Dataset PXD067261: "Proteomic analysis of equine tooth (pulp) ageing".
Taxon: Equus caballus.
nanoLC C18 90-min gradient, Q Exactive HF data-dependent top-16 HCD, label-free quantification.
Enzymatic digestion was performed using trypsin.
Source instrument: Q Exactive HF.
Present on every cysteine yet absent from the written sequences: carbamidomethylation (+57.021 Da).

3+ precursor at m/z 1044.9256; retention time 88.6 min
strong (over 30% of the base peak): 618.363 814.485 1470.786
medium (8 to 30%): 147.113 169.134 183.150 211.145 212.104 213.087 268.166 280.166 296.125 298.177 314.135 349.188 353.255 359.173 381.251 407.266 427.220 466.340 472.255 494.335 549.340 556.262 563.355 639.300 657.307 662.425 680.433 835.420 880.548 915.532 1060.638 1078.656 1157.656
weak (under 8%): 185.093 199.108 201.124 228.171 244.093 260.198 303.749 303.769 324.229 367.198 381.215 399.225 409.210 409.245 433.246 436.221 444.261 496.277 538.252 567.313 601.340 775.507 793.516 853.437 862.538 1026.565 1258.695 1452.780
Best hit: LGPLLSVLSPTPLSSSLPDTLETPVPNFLK (99%)
Mods: none; Molecular formula: C145H238N32O44; Bonds covered: 16 of 29; Neutral mass: 3131.755 Da
Assignments:
mz,ion
618.363,y5
1470.786,y13
814.485,y7
359.173,internal-PNF
183.150,internal-PL-CO
211.145,internal-PL
915.532,y8
314.135,internal-PDT
296.125,internal-PDT-H2O
298.177,internal-LSP
212.104,internal-PN
213.087,internal-PD
494.335,b5
353.255,a4
1078.656,b11
381.251,b4
268.166,b3
662.425,b7-H2O
1060.638,b11-H2O
556.262,internal-PDTLE
680.433,b7
1157.656,y10
472.255,internal-PNFL
466.340,a5
280.166,internal-LSP-H2O
657.307,internal-PDTLET
563.355,b6-H2O
880.548,b9
427.220,internal-LPDT
407.266,y3
147.113,y1
601.340,y5-NH3
399.225,internal-LSPT
185.093,internal-SP
1258.695,y11
793.516,b8
1452.780,y13-H2O
260.198,y2
496.277,internal-PTPLS
862.538,b9-H2O
1026.565,y9-H2O
324.229,internal-PLL
775.507,b8-H2O
199.108,internal-PT
201.124,internal-LS
409.245,internal-PTPL